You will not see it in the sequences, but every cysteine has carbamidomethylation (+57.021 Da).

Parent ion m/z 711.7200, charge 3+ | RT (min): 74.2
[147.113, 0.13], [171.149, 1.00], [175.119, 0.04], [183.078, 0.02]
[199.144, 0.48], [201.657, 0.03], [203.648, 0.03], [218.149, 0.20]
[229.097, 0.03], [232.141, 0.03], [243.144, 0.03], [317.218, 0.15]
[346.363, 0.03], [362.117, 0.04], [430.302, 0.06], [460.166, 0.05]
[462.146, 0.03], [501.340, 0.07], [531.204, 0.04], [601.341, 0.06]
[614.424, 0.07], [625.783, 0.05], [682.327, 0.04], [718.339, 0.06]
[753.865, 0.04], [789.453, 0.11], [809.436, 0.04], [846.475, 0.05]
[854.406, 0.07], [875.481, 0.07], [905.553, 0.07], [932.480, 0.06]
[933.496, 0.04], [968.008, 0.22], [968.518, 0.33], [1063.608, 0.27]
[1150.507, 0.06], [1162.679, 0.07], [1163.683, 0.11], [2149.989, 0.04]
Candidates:
1) VVANGDTAN(+0.98)KVGTYQLAIVAK (0.65)
2) VVAN(+0.98)GDTANKVGTYQLAIVAK (0.35)
The site of the modification is ambiguous.
Neutral mass: 2132.138 Da
What each peak is under the best match: y1 147.113, a2 171.149, b2 199.144, y2 218.149, y3 317.218, y4 430.302, y5 501.340, y6 614.424, y15 2+ 789.453, y17 2+ 875.481, y8 905.553, y18 2+ 932.480, y19 2+ 968.008, y10 1063.608, y11 1162.679

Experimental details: Species sampled: Homo sapiens. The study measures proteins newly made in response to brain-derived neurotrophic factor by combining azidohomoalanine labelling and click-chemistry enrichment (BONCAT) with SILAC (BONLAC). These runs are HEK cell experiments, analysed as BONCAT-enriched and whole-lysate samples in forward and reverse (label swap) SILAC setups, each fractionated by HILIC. Sample conditions: material: cultured cells; fraction: HILIC fraction 12. Enzymatic digestion was performed using trypsin. The technique used to fragment the peptides was HCD.